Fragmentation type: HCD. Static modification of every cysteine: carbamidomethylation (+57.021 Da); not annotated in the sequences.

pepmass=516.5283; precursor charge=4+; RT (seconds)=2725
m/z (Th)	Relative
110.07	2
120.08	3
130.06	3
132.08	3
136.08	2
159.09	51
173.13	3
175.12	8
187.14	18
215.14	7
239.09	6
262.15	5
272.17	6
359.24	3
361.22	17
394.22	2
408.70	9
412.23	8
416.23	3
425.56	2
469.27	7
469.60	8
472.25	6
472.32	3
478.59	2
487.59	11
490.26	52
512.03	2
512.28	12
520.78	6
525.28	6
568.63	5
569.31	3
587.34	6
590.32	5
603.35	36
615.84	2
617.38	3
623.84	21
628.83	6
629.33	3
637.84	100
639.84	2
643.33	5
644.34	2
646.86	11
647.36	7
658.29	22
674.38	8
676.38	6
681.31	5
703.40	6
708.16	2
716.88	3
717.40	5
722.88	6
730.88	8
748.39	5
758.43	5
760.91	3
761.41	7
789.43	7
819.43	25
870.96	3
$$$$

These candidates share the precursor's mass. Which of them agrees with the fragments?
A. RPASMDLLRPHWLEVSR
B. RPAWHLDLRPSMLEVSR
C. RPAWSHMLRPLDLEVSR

A - RPASMDLLRPHWLEVSR.

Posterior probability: 0.99
Ions assigned:
110.07 → immonium H
159.09 → immonium W
175.12 → y1
262.15 → y2
361.22 → y3
394.22 → b4-H2O
412.23 → b4
425.56 → b11 3+
469.27 → y11 3+
469.60 → y11 3+ 13C
472.25 → y4-H2O
487.59 → b12 3+
490.26 → y4
512.03 → prec-H2O 4+
512.28 → y8 2+
520.78 → b9 2+
525.28 → b13 3+
569.31 → b10 2+
590.32 → y9 2+
603.35 → y5
628.83 → b11-H2O 2+
629.33 → b11-NH3 2+
637.84 → b11 2+
646.86 → y10 2+
658.29 → b6
703.40 → y11 2+
730.88 → b12 2+
760.91 → y12 2+
789.43 → y6